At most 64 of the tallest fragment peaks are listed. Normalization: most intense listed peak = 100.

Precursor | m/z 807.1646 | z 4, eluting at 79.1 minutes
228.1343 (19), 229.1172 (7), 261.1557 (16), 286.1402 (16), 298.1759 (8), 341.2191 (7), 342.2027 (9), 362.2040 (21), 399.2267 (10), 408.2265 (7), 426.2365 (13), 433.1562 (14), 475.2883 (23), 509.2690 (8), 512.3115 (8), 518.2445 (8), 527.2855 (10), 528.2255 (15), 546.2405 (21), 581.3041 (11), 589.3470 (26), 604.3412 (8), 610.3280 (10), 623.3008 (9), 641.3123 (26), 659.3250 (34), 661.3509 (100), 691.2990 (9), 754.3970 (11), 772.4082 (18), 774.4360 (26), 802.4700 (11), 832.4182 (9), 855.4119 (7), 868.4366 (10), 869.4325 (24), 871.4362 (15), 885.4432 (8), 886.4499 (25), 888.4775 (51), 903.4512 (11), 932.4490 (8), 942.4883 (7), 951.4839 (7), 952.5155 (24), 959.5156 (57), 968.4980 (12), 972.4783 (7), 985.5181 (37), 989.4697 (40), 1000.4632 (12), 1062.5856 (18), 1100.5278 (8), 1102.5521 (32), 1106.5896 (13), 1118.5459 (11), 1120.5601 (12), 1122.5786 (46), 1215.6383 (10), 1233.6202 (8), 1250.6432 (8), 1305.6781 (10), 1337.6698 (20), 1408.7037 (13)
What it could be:
1) TSEDLLLNVPLSQTTGFASQYANIGELTNK with an M+1 precursor | 90%
Matched intensity: 66%; Order not shown by the fragments: T1-D4, P10-F17, G25-E26, N29-K30
Fragment assignments:
y2	261.1557
y3	362.2040
y4	475.2883
y6	661.3509
y7	774.4360
y8	888.4775
y9	959.5156
y10	1122.5786
y11	1250.6432
y12	1337.6698
y13	1408.7037
y21^2	1120.5601
b4	433.1562
b5	546.2405
b6	659.3250
b7	772.4082
b8	886.4499
b9	985.5181
y9-NH3	942.4883
y11-NH3	1233.6202
b5-H2O	528.2255
b6-H2O	641.3123
b7-H2O	754.3970
b8-H2O	868.4366
b8-NH3	869.4325
b9-NH3	968.4980
a5	518.2445
internal-LN	228.1343
internal-DL	229.1172
internal-PLS	298.1759
internal-LLN	341.2191
internal-DLL	342.2027
internal-PLSQ	426.2365
internal-PLSQT	527.2855

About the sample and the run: organism=Maribacter sp. MAR_2009_72. Conditions of this sample: strain: MAR_2009_72 (DSM 29384); material: cells; medium: HaHa_100V with 0.3 g/L casamino acids; treatment: galactose; dose: 2 g/L; time: harvest at OD600 0.25. Proteins were digested with trypsin. Spectra were recorded on Q Exactive HF using HCD fragmentation.